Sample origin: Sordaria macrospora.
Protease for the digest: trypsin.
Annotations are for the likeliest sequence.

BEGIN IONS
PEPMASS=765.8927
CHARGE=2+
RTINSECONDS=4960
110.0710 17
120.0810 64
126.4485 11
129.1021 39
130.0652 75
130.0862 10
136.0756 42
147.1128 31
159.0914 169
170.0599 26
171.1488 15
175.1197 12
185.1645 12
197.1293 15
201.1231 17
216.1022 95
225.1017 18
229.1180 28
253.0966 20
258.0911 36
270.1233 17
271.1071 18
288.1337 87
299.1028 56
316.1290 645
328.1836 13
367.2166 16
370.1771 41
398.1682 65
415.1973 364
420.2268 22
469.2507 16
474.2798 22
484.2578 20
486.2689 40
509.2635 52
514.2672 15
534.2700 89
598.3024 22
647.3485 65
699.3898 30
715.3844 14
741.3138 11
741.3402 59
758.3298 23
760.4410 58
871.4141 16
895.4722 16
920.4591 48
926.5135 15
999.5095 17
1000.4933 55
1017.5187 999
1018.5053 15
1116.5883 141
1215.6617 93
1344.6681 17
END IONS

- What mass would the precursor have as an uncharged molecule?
  1529.771 Da = 2 × (m/z − 1.00728).

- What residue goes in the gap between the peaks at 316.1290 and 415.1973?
  Between the peaks lies a gap of 99.0683, matching valine (V), for which the residue mass is 99.0684.

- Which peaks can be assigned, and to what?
  y1-H2O 129.1021
y1-NH3 130.0862
y1 147.1128
W immonium 159.0914
internal VP 197.1293
internal EV-CO 201.1231
internal EV 229.1180
internal PC[Carbamidomethyl] 258.0911
a2 288.1337
b2 316.1290
internal EVV 328.1836
b3 415.1973
y3 420.2268
internal PC[Carbamidomethyl]LL 484.2578
a4 486.2689
y8(2+) 509.2635
b4 514.2672
y4 534.2700
internal PC[Carbamidomethyl]LLN 598.3024
y5 647.3485
internal PC[Carbamidomethyl]LLNC[Carbamidomethyl] 758.3298
y6 760.4410
y7 920.4591
y8-NH3 1000.4933
y8 1017.5187
y9 1116.5883
y10 1215.6617

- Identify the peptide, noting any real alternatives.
  WEVVPC[Carbamidomethyl]LLNC[Carbamidomethyl]LK
Match probability: 0.99

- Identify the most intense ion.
  The ion y8 accounts for m/z 1017.5187: the last 8 residues (PCLLNCLK), charge 1+.

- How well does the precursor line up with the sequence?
  The calculated m/z comes out at 765.8940, for an error of -1.7 ppm.